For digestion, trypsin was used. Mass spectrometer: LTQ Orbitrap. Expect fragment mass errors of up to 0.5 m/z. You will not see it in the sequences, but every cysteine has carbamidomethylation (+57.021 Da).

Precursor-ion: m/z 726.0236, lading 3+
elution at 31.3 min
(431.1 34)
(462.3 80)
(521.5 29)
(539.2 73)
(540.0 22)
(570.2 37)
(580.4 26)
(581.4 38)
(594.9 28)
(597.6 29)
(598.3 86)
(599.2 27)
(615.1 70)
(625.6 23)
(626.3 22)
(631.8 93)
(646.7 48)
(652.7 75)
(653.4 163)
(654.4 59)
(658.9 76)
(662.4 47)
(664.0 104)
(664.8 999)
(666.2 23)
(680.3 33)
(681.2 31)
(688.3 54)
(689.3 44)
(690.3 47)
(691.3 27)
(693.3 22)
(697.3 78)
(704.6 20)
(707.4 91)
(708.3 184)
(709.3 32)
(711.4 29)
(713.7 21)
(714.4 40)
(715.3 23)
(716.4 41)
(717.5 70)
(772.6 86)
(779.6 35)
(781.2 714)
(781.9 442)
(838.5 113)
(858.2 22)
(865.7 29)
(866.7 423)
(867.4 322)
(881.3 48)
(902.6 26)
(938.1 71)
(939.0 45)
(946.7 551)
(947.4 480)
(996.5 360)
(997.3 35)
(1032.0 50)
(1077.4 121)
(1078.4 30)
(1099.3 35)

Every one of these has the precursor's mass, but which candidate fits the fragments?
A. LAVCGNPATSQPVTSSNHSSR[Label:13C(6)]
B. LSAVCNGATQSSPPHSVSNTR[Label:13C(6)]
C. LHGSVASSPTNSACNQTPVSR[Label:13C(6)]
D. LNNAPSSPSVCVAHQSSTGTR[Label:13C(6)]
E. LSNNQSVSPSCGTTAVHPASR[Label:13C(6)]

A; LAVCGNPATSQPVTSSNHSSR[Label:13C(6)].

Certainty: 99%
Fragment annotation: b(6)-NH3 598.3 | b(6)-NH3 isotope 599.2 | y(18)^3+ 631.8 | y(19)^3+ 664.8 | y(6) 693.3 | y(15)-H2O^2+ 772.6 | y(15)^2+ 781.2 | y(16)^2+ 838.5 | y(17)^2+ 866.7 | y(8) 881.3 | y(18)^2+ 947.4 | y(19)^2+ 996.5 | y(10) 1077.4 | y(10) isotope 1078.4